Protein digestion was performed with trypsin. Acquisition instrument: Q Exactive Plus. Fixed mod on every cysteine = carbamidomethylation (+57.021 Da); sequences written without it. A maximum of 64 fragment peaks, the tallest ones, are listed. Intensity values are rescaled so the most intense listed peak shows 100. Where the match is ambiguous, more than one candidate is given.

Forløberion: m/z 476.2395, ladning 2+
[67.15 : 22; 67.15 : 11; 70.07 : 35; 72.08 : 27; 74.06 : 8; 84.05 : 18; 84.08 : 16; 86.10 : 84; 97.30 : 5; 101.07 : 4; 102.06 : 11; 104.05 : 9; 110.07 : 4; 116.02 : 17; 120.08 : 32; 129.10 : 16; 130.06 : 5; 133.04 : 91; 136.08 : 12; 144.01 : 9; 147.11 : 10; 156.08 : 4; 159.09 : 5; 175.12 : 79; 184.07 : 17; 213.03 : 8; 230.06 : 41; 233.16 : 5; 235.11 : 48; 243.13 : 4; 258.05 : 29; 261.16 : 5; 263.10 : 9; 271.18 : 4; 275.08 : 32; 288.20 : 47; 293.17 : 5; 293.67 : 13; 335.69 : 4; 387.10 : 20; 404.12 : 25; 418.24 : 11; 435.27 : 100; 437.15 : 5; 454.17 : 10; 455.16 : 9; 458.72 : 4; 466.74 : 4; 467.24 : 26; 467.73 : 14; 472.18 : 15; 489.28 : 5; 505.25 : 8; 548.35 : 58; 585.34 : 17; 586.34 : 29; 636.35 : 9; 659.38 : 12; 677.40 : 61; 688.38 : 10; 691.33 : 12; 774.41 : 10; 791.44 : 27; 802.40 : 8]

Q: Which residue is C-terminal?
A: R = arginine.

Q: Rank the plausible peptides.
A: CNELFLR (99%)

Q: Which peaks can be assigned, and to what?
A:
175.12 → y1
288.20 → y2
435.27 → y3
548.35 → y4
677.40 → y5
791.44 → y6
275.08 → b2
404.12 → b3
271.18 → y2-NH3
418.24 → y3-NH3
659.38 → y5-H2O
774.41 → y6-NH3
258.05 → b2-NH3
387.10 → b3-NH3
133.04 → a1
467.24 → precursor-H2O++
467.73 → precursor-NH3++
233.16 → internal LF-CO
243.13 → internal EL
261.16 → internal LF
84.05 → E-H2O immonium
86.10 → L/I immonium
102.06 → E immonium
120.08 → F immonium

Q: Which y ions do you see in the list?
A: y1, y2, y3, y4, y5 and y6.

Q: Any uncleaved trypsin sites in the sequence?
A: No missed sites.

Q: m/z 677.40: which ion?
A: m/z 677.40 is y5: the last 5 residues (ELFLR), charge 1+.